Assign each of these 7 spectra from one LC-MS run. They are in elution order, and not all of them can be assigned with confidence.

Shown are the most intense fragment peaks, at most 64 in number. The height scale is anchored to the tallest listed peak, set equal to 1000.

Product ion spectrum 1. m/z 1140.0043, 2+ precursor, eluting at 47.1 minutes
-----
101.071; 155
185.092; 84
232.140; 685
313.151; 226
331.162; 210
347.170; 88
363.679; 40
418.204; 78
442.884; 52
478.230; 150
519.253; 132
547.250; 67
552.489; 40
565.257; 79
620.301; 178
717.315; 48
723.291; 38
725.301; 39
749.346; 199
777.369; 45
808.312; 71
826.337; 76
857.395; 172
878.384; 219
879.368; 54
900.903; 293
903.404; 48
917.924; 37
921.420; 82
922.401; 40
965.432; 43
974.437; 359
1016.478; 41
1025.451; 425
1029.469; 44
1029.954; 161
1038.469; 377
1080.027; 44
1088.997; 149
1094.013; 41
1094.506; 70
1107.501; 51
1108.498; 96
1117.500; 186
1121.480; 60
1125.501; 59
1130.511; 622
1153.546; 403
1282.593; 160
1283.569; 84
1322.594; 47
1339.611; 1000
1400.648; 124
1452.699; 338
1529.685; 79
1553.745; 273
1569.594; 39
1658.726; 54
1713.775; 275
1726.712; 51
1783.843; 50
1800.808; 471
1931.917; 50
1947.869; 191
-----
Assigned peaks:
101.071,imm(Q)
185.092,b2-H2O
232.140,y2
313.151,b3-H2O
331.162,b3
347.170,y3
418.204,y4
478.230,b4
519.253,y5
547.250,b5-H2O
565.257,b5
620.301,y6
725.301,b6
749.346,y7
777.369,y14²⁺
826.337,b7
857.395,y15²⁺
878.384,y8
900.903,y16²⁺
921.420,b8-H2O
922.401,b8-NH3
965.432,y17-H2O²⁺
974.437,y17²⁺
1025.451,y9
1029.469,y18-H2O²⁺
1029.954,y18-NH3²⁺
1038.469,y18²⁺
1088.997,y19²⁺
1125.501,b10
1130.511,p-H2O²⁺
1153.546,y10
1282.593,y11
1322.594,y12-NH3
1339.611,y12
1400.648,b12
1452.699,y13
1529.685,b13
1553.745,y14
1658.726,b14
1713.775,y15
1800.808,y16
1947.869,y17
Candidates, best first:
  TTQFSC[Carbamidomethyl]TLGEKFEETTADGR isolated at M+1, probability 90%

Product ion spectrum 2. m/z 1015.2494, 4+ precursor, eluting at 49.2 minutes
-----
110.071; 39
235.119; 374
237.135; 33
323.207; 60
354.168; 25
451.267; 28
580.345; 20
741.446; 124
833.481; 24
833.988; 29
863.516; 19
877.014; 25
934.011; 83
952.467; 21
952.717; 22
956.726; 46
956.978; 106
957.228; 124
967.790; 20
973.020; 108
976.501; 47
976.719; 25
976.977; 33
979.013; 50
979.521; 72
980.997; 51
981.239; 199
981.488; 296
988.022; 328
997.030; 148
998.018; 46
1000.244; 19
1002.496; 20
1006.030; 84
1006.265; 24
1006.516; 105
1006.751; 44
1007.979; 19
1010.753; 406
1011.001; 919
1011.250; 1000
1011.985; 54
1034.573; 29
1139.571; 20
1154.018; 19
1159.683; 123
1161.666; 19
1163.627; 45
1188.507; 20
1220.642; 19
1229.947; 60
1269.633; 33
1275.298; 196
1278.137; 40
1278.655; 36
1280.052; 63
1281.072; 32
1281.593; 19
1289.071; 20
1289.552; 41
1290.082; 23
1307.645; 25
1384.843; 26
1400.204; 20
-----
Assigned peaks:
110.071,imm(H)
235.119,b2
323.207,internal PPK
354.168,b3-H2O
580.345,y11²⁺
741.446,y14²⁺
833.481,y16²⁺
833.988,y16²⁺ M+1
877.014,y17²⁺
956.726,y34⁴⁺
956.978,y34⁴⁺ M+1
957.228,y34⁴⁺ M+2
1010.753,p-H2O⁴⁺
1011.001,p-NH3⁴⁺
1011.250,p-NH3⁴⁺ M+1
1034.573,y19²⁺
1159.683,y11
1188.507,b20-NH3²⁺
1220.642,y22²⁺
1269.633,y23-NH3²⁺
1275.298,y34³⁺
1278.137,y23²⁺
1280.052,b22-H2O²⁺
1289.071,b22²⁺
1307.645,y35³⁺
1384.843,y13
Candidates, best first:
  HPHTGDTKEEKDKDDQEWESPSPPKPTVFISGVIAR, probability 90%

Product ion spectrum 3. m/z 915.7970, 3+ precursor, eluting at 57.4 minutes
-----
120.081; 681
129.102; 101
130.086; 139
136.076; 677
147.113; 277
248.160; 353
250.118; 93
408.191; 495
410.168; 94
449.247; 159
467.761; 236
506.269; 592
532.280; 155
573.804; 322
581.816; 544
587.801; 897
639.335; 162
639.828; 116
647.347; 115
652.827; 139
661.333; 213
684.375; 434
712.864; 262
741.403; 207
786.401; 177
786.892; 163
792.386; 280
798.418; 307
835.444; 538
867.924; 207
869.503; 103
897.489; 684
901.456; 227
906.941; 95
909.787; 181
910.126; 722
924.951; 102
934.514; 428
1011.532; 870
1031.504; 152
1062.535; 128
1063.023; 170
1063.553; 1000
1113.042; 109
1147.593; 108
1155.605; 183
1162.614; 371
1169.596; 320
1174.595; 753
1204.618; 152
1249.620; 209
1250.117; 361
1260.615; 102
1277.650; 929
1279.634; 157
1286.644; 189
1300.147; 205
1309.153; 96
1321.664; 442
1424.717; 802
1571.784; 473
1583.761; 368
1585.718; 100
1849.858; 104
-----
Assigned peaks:
120.081,imm(F)
129.102,y1-H2O
130.086,y1-NH3
136.076,imm(Y)
147.113,y1
248.160,y2
408.191,y3
410.168,internal FFD
449.247,b9²⁺
467.761,y8²⁺
506.269,b10²⁺
532.280,y9²⁺
581.816,y10²⁺
587.801,b11²⁺
639.335,y11²⁺
652.827,b12-NH3²⁺
661.333,b12²⁺
684.375,b6
712.864,y12²⁺
741.403,b7
786.401,y13²⁺
792.386,b14²⁺
798.418,b8
835.444,y7
867.924,y14²⁺
897.489,b9
909.787,p-H2O³⁺
910.126,p-NH3³⁺
924.951,y15²⁺
934.514,y8
1011.532,b10
1031.504,y18²⁺
1062.535,b19²⁺
1063.553,y9
1162.614,y10
1169.596,b21²⁺
1174.595,b11
1249.620,b22²⁺
1250.117,b22²⁺ M+1
1260.615,y11-NH3
1277.650,y11
1300.147,b23²⁺
1321.664,b12
1424.717,y12
1571.784,y13
1583.761,b14
Candidates, best first:
  ARQQTVGGVNYFFDVEVGRTIC[Carbamidomethyl]TK, probability 99%

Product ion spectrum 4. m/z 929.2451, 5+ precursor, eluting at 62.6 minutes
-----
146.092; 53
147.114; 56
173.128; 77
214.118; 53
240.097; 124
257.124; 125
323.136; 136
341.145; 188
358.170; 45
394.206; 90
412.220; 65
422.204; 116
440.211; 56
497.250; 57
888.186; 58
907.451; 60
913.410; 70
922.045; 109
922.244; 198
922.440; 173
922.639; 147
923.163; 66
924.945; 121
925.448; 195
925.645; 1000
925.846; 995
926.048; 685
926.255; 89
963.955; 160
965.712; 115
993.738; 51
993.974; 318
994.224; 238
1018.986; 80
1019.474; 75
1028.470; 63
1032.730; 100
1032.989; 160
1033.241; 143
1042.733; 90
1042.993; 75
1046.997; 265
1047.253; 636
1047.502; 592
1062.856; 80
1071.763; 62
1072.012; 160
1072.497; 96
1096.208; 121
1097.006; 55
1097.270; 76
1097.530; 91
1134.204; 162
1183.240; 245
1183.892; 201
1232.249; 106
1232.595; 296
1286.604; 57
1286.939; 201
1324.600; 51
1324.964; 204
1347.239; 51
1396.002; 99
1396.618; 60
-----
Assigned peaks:
147.114,y1
214.118,internal VN
240.097,b2-NH3
257.124,b2
341.145,b3-NH3
358.170,b3
440.211,b4-NH3
925.645,p-H2O⁵⁺
925.846,p-NH3⁵⁺
926.048,p-NH3⁵⁺ M+1
926.255,p-NH3⁵⁺ M+2
963.955,y16²⁺
1019.474,y17-H2O²⁺
1028.470,y17²⁺
1047.502,b19-NH3²⁺
1072.012,y18²⁺
1096.208,y28³⁺
1232.595,y31³⁺
1286.939,y32³⁺
1324.964,y33³⁺
1396.002,y36³⁺
Candidates, best first:
  QQTVGGVNYFFDVEVGRTIC[Carbamidomethyl]TKSQ[Deamidated]PNLDTC[Carbamidomethyl]AFHEQPELQK, probability 40%
  QQTVGGVN[Deamidated]YFFDVEVGRTIC[Carbamidomethyl]TKSQPNLDTC[Carbamidomethyl]AFHEQPELQK, probability 35%
  QQTVGGVNYFFDVEVGRTIC[Carbamidomethyl]TKSQPNLDTC[Carbamidomethyl]AFHEQPELQK isolated at M+1, probability 10%
  something unlisted, probability 15%

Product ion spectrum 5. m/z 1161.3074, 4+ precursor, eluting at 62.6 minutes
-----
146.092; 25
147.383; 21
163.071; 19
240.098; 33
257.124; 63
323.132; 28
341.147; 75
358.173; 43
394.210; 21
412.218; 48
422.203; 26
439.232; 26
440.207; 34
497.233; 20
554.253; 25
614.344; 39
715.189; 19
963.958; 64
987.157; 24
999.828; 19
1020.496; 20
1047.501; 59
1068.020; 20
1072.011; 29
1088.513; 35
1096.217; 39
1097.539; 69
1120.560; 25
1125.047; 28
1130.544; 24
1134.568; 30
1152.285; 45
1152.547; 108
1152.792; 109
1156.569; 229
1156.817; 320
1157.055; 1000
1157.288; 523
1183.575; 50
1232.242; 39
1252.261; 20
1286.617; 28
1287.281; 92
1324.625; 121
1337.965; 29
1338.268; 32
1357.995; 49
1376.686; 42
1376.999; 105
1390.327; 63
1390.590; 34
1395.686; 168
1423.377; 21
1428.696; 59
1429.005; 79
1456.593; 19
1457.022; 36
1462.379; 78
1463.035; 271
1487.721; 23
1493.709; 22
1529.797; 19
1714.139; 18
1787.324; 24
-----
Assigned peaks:
240.098,b2-NH3
257.124,b2
341.147,b3-NH3
358.173,b3
439.232,b4-H2O
440.207,b4-NH3
497.233,b5-NH3
554.253,b6-NH3
614.344,y5
963.958,y16²⁺
1047.501,b19-NH3²⁺
1156.569,p-H2O⁴⁺
1156.817,p-NH3⁴⁺
1232.242,y31³⁺
1286.617,y32³⁺
1324.625,y33³⁺
1395.686,y36³⁺
1428.696,y37³⁺
1462.379,y38³⁺
1487.721,y12
Candidates, best first:
  QQTVGGVNYFFDVEVGRTIC[Carbamidomethyl]TKSQPNLDTC[Carbamidomethyl]AFHEQPELQK isolated at M+1, probability 35%
  QQTVGGVNYFFDVEVGRTIC[Carbamidomethyl]TKSQ[Deamidated]PNLDTC[Carbamidomethyl]AFHEQPELQK, probability 10%
  QQTVGGVN[Deamidated]YFFDVEVGRTIC[Carbamidomethyl]TKSQPNLDTC[Carbamidomethyl]AFHEQPELQK, probability 5%
  something unlisted, probability 50%

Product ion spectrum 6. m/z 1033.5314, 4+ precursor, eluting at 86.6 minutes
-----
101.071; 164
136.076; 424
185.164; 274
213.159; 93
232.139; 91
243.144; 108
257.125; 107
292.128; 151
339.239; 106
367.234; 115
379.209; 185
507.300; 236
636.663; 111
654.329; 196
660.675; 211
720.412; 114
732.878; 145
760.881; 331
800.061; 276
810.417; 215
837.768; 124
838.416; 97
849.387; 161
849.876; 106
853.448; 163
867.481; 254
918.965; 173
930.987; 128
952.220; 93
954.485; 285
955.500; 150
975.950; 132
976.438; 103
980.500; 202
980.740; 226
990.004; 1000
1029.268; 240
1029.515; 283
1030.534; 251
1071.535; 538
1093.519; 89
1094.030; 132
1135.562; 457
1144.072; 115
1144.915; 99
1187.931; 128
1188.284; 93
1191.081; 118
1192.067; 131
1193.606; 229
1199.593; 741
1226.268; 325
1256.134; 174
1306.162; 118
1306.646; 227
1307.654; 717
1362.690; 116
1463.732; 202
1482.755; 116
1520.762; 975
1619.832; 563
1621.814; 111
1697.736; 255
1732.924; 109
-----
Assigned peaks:
101.071,imm(Q)
136.076,imm(Y)
185.164,a2
213.159,b2
232.139,y2
243.144,internal NK
257.125,internal QQ
292.128,internal YQ
379.209,y3
507.300,y4
636.663,b16³⁺
654.329,y10²⁺
720.412,y6
760.881,y13²⁺
800.061,b20³⁺
810.417,y14²⁺
837.768,b21³⁺
853.448,b14²⁺
867.481,y7
918.965,b15²⁺
930.987,y16²⁺
954.485,b16²⁺
990.004,b17²⁺
1030.534,y8
1071.535,b18²⁺
1135.562,b19²⁺
1191.081,b20-NH3²⁺
1193.606,y9
1199.593,b20²⁺
1256.134,b21²⁺
1306.646,y33³⁺
1307.654,y10
1362.690,b24²⁺
1463.732,y12
1520.762,y13
1619.832,y14
1732.924,y15
Candidates, best first:
  VINKDEYYSRPLQVMAAYQQIVGGVNYYFNVKFGR isolated at M+1, probability 90%

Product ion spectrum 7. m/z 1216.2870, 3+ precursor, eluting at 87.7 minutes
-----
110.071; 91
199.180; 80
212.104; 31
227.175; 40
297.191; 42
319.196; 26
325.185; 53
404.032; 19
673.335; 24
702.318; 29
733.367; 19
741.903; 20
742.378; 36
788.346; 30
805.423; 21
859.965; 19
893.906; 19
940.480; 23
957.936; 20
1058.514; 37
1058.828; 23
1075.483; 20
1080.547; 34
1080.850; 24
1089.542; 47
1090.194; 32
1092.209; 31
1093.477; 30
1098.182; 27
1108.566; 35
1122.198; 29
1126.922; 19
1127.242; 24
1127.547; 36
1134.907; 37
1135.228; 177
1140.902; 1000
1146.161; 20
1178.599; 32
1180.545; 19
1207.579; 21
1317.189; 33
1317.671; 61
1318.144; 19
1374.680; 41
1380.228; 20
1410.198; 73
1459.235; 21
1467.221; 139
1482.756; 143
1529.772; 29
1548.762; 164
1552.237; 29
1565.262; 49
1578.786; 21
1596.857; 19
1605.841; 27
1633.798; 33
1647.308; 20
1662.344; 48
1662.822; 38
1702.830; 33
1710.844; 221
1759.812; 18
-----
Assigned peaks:
110.071,imm(H)
199.180,a2
212.104,internal PGG
227.175,b2
319.196,y3
325.185,internal IPGG
940.480,y8
1140.902,y30³⁺
1178.599,y31³⁺
1317.189,y22²⁺
1374.680,y23²⁺
1410.198,y24²⁺
1467.221,y25²⁺
1548.762,y26²⁺
1633.798,y28²⁺
1662.344,y29²⁺
1710.844,y30²⁺
Candidates, best first:
  IIPGGIYNADLNDEWVQRALHFAISEYNKATK, probability 90%

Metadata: This sample is of Homo sapiens origin. Digestion was done with trypsin. Fragmentation mode: HCD.